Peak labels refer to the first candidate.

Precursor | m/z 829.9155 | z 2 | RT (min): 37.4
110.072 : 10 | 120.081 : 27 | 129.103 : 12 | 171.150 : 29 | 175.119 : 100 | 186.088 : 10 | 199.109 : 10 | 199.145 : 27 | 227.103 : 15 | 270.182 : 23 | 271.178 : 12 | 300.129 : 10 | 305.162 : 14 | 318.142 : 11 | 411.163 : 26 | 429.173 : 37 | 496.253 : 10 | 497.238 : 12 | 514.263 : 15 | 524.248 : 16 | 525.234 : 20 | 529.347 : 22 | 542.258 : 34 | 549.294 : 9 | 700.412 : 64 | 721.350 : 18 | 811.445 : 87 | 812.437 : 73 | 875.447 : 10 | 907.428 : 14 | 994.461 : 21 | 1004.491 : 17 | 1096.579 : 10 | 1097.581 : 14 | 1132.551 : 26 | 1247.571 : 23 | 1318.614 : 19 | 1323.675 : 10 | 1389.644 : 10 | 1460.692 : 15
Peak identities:
mz,ion
175.119,y1 +R
875.447,y7
1004.491,y8 +E
1132.551,y10 +GA
1247.571,y11 +D
1318.614,y12 +A
1389.644,y13 +A
1460.692,y14 +A
199.145,b2 +VV
270.182,b3 +A
514.263,y4-H2O
171.150,a2
Call: VVAAADGAEELTVEER (99%)
Precursor error: +0.3 ppm
Share of listed intensity explained: 33%
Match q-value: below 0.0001
Stretches of unproven order: G7-A8, E10-E15

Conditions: The digesting enzyme was trypsin. Fragmentation was carried out by HCD.